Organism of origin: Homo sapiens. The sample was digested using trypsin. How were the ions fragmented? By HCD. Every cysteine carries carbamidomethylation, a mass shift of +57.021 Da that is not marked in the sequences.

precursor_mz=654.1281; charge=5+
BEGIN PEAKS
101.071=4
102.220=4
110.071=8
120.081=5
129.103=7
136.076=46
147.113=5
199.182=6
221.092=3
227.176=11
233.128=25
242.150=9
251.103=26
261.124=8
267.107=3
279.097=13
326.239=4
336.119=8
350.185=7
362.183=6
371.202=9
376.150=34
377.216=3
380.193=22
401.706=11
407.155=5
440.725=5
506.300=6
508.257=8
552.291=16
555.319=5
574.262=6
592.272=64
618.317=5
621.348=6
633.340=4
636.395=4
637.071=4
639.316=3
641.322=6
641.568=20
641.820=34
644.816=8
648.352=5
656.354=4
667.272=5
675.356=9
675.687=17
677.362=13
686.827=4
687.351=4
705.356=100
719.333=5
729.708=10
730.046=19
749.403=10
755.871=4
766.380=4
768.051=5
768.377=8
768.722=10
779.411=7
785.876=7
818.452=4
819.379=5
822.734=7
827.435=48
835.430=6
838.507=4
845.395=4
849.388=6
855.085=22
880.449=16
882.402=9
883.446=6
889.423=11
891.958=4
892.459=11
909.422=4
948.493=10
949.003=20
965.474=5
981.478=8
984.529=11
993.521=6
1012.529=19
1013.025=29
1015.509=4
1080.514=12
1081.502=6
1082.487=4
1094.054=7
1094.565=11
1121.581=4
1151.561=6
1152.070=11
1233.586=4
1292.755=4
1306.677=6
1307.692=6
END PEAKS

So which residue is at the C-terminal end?
Lysine, K.

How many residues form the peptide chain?
The peptide is 28 residues long.

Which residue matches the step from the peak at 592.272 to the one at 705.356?
Gap of 113.084 observed, consistent with residue mass 113.084 for leucine or isoleucine (L/I).

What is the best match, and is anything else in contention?
[Acetyl]-HSLPDLPYDYGALEPHINAQIMQLHHSK
Confidence: 0.99
Other contenders: none found

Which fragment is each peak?
immonium Q = 101.071; immonium H = 110.071; y1-H2O = 129.103; immonium Y = 136.076; y1 = 147.113; internal YG = 221.092; internal PY-CO = 233.128; internal QI = 242.150; internal YD-CO = 251.103; internal PY = 261.124; b2 = 267.107; internal YD = 279.097; internal DYG = 336.119; b3-H2O = 362.183; y3 = 371.202; internal PYD = 376.150; b3 = 380.193; b7++ = 401.706; internal DYGA = 407.155; y7++ = 440.725; y4 = 508.257; y9-H2O++ = 552.291; b5-H2O = 574.262; b5 = 592.272; y5 = 621.348; y17+++ = 656.354; internal PYDYGA = 667.272; y18+++ = 675.356; y18+++ isotope = 675.687; a6 = 677.362; b6-H2O = 687.351; b6 = 705.356; y19+++ = 729.708; y19+++ isotope = 730.046; y6 = 749.403; y20+++ = 768.051; y14++ = 827.435; y7 = 880.449; y15-NH3++ = 883.446; y15++ = 891.958; y23+++ = 892.459; y16++ = 948.493; b8 = 965.474; y8 = 993.521; y18++ = 1012.529; y18++ isotope = 1013.025; b9 = 1080.514; y19++ = 1094.054; y19++ isotope = 1094.565; y9 = 1121.581; y20++ = 1151.561; y20++ isotope = 1152.070; y11 = 1306.677

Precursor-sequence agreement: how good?
The mass error is +1.9 ppm, as the calculated m/z is 654.1268.